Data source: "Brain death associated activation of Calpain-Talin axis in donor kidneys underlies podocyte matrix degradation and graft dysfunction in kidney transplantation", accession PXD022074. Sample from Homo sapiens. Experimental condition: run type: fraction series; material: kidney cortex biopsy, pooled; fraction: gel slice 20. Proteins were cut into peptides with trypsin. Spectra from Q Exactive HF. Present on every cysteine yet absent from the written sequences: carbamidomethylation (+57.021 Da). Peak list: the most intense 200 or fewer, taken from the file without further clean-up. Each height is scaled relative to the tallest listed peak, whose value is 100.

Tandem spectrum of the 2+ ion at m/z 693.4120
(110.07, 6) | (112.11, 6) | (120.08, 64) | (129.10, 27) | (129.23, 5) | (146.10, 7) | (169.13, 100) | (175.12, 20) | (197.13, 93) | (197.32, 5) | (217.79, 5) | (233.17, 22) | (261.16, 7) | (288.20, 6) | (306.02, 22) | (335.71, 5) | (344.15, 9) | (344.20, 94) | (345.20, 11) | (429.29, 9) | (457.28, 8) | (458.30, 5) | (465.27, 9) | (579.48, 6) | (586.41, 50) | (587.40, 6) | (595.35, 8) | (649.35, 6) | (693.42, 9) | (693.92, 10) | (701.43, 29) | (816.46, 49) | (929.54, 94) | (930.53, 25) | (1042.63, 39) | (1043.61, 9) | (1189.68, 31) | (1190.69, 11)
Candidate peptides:
1. [Delta:H(2)C(2)]-GLFIIDDKGILR, 85%
Modified residues: an acetaldehyde adduct on the N-terminus
Explained intensity: 83%
Bond coverage: 9 of 11
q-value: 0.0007
Order not shown by the fragments: G1-L2, G9-I10
What each peak is: 175.12 [y(1)], 288.20 [y(2)], 458.30 [y(4)], 586.41 [y(5)], 701.43 [y(6)], 816.46 [y(7)], 929.54 [y(8)], 465.27 [y(8)++], 1042.63 [y(9)], 1189.68 [y(10)], 595.35 [y(10)++], 197.13 [b(2)], 344.20 [b(3)], 457.28 [b(4)], 169.13 [a(2)], 429.29 [a(4)], 233.17 [LF-CO internal], 261.16 [LF internal], 120.08 [immonium F], 930.53 [y(8) iso1], 1190.69 [y(10) iso1]